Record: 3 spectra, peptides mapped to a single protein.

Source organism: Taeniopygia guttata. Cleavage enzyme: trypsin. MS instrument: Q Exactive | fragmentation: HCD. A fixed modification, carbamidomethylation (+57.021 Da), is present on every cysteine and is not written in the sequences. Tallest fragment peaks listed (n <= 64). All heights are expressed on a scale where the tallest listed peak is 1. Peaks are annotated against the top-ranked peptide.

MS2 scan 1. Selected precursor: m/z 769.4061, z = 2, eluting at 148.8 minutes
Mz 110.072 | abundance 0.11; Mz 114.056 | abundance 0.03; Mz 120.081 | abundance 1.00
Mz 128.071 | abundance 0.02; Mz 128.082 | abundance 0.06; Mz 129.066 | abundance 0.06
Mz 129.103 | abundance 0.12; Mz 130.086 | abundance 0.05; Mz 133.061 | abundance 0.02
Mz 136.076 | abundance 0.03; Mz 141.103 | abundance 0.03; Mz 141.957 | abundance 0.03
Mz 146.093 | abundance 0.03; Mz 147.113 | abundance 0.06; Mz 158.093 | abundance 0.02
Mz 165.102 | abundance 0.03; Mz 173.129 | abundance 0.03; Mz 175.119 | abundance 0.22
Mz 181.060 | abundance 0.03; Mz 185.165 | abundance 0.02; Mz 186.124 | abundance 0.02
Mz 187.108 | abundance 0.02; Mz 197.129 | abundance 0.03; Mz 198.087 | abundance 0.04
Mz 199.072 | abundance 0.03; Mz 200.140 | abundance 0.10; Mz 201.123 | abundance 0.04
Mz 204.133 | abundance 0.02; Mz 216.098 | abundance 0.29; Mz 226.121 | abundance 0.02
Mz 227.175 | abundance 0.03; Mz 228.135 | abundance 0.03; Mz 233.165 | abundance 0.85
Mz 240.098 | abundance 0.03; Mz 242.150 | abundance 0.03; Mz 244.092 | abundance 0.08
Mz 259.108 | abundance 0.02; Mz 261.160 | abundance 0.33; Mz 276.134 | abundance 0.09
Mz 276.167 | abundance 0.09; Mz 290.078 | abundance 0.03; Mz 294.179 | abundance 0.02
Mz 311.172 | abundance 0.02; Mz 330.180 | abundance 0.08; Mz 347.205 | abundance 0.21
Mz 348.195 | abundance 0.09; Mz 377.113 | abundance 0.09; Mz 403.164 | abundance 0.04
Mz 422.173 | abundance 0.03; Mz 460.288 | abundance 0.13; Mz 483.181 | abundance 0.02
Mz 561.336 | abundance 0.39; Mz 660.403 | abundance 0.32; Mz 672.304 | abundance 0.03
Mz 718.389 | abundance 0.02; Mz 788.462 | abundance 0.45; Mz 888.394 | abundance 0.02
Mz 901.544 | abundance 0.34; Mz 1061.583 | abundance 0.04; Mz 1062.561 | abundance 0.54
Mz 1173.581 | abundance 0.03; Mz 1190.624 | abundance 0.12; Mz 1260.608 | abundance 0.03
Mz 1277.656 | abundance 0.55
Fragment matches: {"y1 +R": 175.119, "y2 +T": 276.167, "y3 +A": 347.205, "y4 +L": 460.288, "y5 +T": 561.336, "y6 +V": 660.403, "y7 +Q": 788.462, "y8 +L": 901.544, "y9 +C": 1061.583, "y10 +Q(deam)": 1190.624, "y11 +S": 1277.656, "b2 +FL": 261.160, "b3 +S": 348.195, "y1-NH3": 158.093, "b3-H2O": 330.180, "a2": 233.165, "internal LS-CO": 173.129, "internal QV-CO": 200.140, "internal LS": 201.123, "internal QV": 228.135, "internal LQ": 242.150, "internal Q(deam)C": 290.078, "internal SQ(deam)C": 377.113, "internal Q(deam)CL": 403.164, "imm. F": 120.081}
ID: FLSQ(deam)CLQVTLATR [high]

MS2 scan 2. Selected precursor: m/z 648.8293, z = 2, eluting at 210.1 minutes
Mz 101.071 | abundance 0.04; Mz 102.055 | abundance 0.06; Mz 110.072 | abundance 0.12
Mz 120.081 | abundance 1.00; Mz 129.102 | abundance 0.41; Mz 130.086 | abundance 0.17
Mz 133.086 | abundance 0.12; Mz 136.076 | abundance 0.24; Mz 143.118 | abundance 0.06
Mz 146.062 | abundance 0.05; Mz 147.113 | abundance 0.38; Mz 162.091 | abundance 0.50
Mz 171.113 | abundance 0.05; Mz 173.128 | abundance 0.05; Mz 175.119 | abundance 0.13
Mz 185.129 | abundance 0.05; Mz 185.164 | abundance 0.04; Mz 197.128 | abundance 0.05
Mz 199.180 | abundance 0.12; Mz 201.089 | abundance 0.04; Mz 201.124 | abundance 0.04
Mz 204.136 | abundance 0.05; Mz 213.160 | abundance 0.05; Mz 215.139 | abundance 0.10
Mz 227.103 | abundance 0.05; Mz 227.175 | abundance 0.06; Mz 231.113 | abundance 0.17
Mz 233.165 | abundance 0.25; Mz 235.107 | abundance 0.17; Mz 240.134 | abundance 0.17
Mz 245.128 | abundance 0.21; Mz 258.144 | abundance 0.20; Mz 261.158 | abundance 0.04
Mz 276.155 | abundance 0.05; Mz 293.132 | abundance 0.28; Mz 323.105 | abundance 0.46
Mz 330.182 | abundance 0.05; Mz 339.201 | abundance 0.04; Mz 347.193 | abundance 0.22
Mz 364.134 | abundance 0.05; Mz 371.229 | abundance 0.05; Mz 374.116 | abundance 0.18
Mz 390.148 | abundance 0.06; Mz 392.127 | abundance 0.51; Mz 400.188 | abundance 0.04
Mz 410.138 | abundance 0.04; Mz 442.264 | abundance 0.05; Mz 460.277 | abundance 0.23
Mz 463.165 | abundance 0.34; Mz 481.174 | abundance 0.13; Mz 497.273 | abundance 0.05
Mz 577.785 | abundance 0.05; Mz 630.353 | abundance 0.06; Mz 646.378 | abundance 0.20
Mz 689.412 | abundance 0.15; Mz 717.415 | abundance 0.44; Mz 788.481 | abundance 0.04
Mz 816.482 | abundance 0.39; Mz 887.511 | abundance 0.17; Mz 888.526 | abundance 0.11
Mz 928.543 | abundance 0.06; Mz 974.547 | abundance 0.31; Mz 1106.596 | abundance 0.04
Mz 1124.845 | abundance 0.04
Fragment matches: {"y1 +K": 147.113, "y2 +E": 276.155, "y3 +A": 347.193, "y4 +L": 460.277, "y6 +SV": 646.378, "y7 +A": 717.415, "y8 +V": 816.482, "y9 +A": 887.511, "y10 +S": 974.547, "b2 +(fo)-FM(ox)": 323.105, "b3 +S": 410.138, "b4 +A": 481.174, "y1-H2O": 129.102, "y1-NH3": 130.086, "y2-H2O": 258.144, "y4-H2O": 442.264, "b3-H2O": 392.127, "b4-H2O": 463.165, "internal AV-CO": 143.118, "internal AV": 171.113, "internal LA": 185.129, "internal VL-CO": 185.164, "internal AE": 201.089, "internal VL": 213.160, "internal ASVL": 371.229, "imm. E": 102.055, "imm. F": 120.081}
ID: (fo)-FM(ox)SAVASVLAEK [fairly high]

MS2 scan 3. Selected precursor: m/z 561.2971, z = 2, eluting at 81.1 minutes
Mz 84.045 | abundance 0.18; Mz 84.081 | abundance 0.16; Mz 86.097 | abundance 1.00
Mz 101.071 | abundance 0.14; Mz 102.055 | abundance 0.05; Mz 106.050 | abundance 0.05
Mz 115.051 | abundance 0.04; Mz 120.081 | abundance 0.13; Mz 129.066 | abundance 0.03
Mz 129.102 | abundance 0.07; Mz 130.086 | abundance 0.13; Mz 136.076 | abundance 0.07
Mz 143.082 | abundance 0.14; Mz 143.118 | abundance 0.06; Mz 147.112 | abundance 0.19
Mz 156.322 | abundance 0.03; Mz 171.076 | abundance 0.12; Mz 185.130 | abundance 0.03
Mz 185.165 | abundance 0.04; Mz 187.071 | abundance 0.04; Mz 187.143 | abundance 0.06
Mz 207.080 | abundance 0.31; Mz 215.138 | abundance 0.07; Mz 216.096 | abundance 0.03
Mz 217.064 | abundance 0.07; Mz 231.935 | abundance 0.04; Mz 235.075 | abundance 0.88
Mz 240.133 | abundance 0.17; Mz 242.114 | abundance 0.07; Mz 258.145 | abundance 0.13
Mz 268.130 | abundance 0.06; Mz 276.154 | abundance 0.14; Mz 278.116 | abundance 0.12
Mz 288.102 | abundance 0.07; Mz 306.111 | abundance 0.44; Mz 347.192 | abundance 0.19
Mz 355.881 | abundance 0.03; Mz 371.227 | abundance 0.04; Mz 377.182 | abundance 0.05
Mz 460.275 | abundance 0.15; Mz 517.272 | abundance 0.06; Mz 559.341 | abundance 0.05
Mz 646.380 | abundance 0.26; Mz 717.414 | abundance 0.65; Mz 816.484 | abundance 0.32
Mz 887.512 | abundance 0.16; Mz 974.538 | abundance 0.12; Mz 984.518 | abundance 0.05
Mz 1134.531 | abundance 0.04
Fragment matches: {"y1 +K": 147.112, "y2 +E": 276.154, "y3 +A": 347.192, "y4 +L": 460.275, "y5 +V": 559.341, "y6 +S": 646.380, "y7 +A": 717.414, "y8 +V": 816.484, "y9 +A": 887.512, "y10 +S": 974.538, "b2 +M(ox)S": 235.075, "b3 +A": 306.111, "y1-H2O": 129.102, "y1-NH3": 130.086, "y2-H2O": 258.145, "b2-CH4SO": 171.076, "b2-H2O": 217.064, "b3-CH4SO": 242.114, "b3-H2O": 288.102, "a2": 207.080, "a3": 278.116, "internal LA": 185.130, "internal ASVL": 371.227, "imm. E-H2O": 84.045, "imm. K-NH3": 84.081, "imm. L/I": 86.097, "imm. E": 102.055}
ID: M(ox)SAVASVLAEK [high]

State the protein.
Hemoglobin alpha, subunit D (HBAD, B5FXM1).

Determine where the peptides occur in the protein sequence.
FLSQCLQVTLATR (100-112), FMSAVASVLAEK (128-139), MSAVASVLAEK (129-139).

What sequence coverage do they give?
The coverage comes to 25 of 141 residues, or 18%.